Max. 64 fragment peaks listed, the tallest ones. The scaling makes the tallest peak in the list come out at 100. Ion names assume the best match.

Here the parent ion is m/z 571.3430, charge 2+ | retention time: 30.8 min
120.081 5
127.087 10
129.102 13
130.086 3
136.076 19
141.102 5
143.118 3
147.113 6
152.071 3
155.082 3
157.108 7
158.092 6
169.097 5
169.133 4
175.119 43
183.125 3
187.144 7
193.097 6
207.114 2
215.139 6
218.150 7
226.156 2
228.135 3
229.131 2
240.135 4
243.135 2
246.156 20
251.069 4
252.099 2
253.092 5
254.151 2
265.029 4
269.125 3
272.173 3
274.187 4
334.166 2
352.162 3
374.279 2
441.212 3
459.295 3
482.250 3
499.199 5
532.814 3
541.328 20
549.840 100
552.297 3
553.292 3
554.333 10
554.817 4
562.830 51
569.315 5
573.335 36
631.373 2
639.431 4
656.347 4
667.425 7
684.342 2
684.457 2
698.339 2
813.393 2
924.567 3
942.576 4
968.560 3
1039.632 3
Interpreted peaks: y1-H2O 157.108; y1-NH3 158.092; y1 175.119; b6 554.333; precursor-NH3++ 562.830; a7 639.431; b7 667.425; y9-NH3 968.560
Assignment: RAALAAIK(carb)ER
Confidence: speculative
Other possibilities: none

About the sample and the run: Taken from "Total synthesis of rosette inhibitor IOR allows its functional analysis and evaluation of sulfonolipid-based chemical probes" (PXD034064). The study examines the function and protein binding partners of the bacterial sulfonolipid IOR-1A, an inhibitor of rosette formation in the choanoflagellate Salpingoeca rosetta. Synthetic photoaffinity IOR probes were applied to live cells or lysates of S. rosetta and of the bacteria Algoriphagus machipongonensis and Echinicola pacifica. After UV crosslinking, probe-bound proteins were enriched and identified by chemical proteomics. enzyme=trypsin.